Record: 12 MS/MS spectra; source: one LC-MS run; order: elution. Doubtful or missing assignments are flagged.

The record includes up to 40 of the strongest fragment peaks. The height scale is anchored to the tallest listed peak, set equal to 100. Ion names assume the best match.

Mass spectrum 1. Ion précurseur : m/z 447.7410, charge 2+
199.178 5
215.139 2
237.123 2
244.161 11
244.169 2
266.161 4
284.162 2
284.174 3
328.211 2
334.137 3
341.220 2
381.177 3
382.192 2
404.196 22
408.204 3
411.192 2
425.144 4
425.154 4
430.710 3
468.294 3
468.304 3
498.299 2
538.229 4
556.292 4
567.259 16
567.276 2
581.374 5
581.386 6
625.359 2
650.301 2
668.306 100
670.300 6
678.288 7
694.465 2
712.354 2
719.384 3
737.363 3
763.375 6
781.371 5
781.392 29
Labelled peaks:
| m/z | ion |
|---|---|
| 199.178 | a_2 |
| 215.139 | LT internal |
| 382.192 | y_6-H2O 2+ |
| 404.196 | y_3 |
| 538.229 | LTYC[Carbamidomethyl] internal |
| 567.259 | y_4 |
| 650.301 | y_5-H2O |
| 668.306 | y_5 |
| 763.375 | y_6-H2O |
| 781.392 | y_6 |
Ranked matches:
#1 LLTYC[Carbamidomethyl]PK: highly likely
Precursor mass error: -0.7 ppm
Share of listed intensity explained: 65%
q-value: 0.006
Observed mass: 893.467 Da

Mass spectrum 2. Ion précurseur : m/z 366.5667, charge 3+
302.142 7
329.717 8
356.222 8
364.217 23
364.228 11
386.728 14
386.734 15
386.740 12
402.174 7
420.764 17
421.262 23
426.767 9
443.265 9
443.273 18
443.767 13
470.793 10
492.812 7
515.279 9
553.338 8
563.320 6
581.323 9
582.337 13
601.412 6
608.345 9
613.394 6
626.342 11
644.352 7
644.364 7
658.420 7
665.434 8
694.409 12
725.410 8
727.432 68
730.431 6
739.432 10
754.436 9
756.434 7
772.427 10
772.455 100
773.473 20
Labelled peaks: nothing assigned
Ranked matches: not identified
Observed mass: 1096.678 Da

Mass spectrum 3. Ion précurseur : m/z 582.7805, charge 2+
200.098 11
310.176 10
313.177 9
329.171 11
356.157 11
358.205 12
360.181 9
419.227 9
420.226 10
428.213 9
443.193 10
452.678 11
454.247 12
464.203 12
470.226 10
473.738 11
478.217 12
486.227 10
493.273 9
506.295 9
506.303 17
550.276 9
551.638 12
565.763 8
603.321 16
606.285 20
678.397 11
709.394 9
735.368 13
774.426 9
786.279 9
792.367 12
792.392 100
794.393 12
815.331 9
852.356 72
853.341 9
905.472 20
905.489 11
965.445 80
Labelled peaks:
| m/z | ion |
|---|---|
| 420.226 | y_3 |
| 428.213 | b_4 |
| 606.285 | y_5 |
| 852.356 | y_7 |
| 965.445 | y_8 |
Ranked matches:
#1 AQIDMDAC[Carbamidomethyl]IK: more likely than not
Observed mass: 1163.546 Da

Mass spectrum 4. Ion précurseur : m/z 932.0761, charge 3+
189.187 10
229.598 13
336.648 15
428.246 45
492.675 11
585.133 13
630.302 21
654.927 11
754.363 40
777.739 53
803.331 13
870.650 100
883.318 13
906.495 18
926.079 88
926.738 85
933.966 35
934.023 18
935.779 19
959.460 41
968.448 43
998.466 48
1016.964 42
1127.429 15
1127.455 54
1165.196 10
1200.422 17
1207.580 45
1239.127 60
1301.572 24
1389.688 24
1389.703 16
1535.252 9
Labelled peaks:
| m/z | ion |
|---|---|
| 428.246 | b_4 |
| 803.331 | y_14 2+ |
| 959.460 | b_9 |
| 1127.429 | y_20 2+ |
Ranked matches:
#1 ELGKIDSESTESIHADDEGMQEMDK: about even
Observed mass: 2793.206 Da

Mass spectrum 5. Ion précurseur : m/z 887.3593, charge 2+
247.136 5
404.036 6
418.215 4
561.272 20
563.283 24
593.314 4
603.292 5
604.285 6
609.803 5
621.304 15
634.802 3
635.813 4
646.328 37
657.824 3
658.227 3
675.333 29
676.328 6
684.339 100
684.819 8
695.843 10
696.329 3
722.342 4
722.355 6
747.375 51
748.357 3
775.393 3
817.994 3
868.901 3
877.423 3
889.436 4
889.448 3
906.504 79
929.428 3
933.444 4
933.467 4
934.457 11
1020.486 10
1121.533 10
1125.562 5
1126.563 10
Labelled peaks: nothing assigned
Ranked matches: no peptide assigned
Observed mass: 1772.704 Da

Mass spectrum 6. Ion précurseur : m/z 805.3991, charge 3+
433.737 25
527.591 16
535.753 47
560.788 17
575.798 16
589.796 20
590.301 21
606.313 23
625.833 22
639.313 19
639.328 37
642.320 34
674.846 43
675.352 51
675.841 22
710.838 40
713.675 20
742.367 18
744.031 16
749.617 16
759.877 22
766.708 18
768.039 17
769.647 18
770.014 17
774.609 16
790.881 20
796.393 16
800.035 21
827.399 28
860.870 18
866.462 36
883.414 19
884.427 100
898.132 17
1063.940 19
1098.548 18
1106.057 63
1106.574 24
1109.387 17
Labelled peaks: nothing assigned
Ranked matches: no confident match
Observed mass: 2413.175 Da

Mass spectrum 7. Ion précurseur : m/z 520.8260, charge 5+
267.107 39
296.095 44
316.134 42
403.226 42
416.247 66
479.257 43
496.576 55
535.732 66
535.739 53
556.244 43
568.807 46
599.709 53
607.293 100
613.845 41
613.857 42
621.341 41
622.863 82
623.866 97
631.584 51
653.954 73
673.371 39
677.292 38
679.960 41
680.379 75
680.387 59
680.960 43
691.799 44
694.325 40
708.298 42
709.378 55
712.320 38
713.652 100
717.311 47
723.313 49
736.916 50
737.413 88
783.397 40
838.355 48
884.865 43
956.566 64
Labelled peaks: nothing assigned
Ranked matches: none found
Observed mass: 2599.094 Da

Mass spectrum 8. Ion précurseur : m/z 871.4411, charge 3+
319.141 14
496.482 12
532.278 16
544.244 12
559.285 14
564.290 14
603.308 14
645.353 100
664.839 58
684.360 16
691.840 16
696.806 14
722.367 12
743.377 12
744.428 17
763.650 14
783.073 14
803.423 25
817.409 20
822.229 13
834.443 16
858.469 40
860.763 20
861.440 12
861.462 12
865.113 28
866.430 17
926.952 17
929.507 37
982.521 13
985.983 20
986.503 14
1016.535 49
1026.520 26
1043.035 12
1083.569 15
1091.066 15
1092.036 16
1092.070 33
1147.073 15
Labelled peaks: nothing assigned
Ranked matches: no confident match
Observed mass: 2611.301 Da

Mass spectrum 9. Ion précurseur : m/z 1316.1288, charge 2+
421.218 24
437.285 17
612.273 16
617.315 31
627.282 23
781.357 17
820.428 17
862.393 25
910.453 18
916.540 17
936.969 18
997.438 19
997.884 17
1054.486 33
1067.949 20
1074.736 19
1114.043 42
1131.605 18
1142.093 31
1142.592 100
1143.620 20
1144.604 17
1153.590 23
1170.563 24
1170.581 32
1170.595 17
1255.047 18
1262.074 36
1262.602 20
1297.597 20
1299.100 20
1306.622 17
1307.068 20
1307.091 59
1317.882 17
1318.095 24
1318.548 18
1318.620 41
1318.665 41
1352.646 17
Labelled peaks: nothing assigned
Ranked matches: unidentified
Observed mass: 2630.243 Da

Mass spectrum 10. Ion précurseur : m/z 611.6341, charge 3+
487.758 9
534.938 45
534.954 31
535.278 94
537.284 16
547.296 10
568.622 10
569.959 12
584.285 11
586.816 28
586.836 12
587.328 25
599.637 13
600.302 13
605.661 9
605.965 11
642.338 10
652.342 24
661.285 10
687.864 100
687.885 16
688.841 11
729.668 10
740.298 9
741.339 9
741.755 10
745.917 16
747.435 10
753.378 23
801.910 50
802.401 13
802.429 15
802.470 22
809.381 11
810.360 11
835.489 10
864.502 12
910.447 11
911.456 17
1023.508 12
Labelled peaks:
| m/z | ion |
|---|---|
| 487.758 | y_8 2+ |
| 534.938 | y_14 3+ |
| 537.284 | y_9 2+ |
| 568.622 | y_15 3+ |
| 586.816 | y_10 2+ |
| 605.965 | p-NH3 3+ |
| 652.342 | y_11 2+ |
| 687.864 | y_12 2+ |
| 753.378 | y_13 2+ |
| 801.910 | y_14 2+ |
Ranked matches:
#1 ETPMAMVVETVRNEAR: highly likely
Precursor mass error: -6.3 ppm
Share of listed intensity explained: 40%
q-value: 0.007
Observed mass: 1831.880 Da

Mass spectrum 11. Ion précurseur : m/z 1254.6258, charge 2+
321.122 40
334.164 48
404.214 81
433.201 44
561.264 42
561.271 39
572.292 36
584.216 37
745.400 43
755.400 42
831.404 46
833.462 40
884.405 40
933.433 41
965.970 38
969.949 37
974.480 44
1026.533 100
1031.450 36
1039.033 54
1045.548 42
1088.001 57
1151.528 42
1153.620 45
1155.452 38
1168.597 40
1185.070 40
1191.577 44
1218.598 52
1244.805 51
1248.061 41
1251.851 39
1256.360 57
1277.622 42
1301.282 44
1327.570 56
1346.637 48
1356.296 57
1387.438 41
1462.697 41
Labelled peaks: nothing assigned
Ranked matches: none found
Observed mass: 2507.237 Da

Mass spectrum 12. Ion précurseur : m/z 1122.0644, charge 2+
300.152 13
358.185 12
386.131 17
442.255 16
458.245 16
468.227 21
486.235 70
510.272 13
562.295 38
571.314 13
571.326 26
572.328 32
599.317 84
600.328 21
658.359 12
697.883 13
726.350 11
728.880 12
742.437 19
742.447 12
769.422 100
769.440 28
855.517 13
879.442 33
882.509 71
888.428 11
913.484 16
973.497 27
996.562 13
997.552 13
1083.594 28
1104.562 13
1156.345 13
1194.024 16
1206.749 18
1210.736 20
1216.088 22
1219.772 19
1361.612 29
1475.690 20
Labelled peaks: nothing assigned
Ranked matches: unidentified
Observed mass: 2242.114 Da

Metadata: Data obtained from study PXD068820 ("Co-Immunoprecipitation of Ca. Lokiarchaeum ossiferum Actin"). Sample origin: Candidatus Lokiarchaeum ossiferum. The sample: material: formaldehyde-crosslinked cell lysate; treatment: anti-Lokiactin antibody pull-down; extract: immunoprecipitation, on-bead digest. Digestion enzyme: trypsin. Which instrument? timsTOF HT.